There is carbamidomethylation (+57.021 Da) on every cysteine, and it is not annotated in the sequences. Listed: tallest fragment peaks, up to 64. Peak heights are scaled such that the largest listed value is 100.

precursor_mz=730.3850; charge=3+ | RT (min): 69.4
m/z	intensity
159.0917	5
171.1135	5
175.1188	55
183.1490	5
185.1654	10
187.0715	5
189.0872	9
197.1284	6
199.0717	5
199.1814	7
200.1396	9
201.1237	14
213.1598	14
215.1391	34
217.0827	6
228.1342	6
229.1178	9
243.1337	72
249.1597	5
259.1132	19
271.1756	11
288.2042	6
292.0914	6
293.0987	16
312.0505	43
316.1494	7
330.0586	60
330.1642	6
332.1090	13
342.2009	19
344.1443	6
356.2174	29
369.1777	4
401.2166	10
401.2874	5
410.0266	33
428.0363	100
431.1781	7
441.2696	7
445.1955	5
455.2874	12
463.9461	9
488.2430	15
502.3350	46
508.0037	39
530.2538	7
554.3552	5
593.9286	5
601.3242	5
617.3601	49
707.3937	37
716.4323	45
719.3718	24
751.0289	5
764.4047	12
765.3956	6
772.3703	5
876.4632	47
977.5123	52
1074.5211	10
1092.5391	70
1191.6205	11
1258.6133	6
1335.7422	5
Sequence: IEIVVTDDIVDTCVDTIIR (99%)
Calculated monoisotopic mass: 2188.1297 Da
Error: +1.6 ppm
Intensity explained: 57%
Bonds covered: 14 of 18
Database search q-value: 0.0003
Observed mass: 2188.133 Da
Residues the ladder does not order: I1-E2, T6-I9
Annotated peaks: 175.1188 = y1, 288.2042 = y2, 401.2874 = y3, 502.3350 = y4, 617.3601 = y5, 716.4323 = y6, 876.4632 = y7, 977.5123 = y8, 1092.5391 = y9, 1191.6205 = y10, 243.1337 = b2, 356.2174 = b3, 455.2874 = b4, 554.3552 = b5, 271.1756 = y2-NH3, 1074.5211 = y9-H2O, 215.1391 = a2, 185.1654 = internal IV-CO, 189.0872 = internal TD-CO, 199.0717 = internal TD-H2O, 201.1237 = internal VT, 213.1598 = internal IV, 217.0827 = internal TD, 229.1178 = internal DI, 316.1494 = internal VTD, 330.1642 = internal DTI, 332.1090 = internal TDD, 342.2009 = internal EIV, 344.1443 = internal DDI, 431.1781 = internal VTDD, 441.2696 = internal EIVV, 445.1955 = internal TDDI

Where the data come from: Runs appear to be phosphoproteomic analyses (HAMMOC phosphopeptide enrichment) of Klebsiella pneumoniae and a magA-related sample. Phosphopeptide enrichment by HAMMOC; proteomics LC-MS/MS processed with MaxQuant. Digested with trypsin.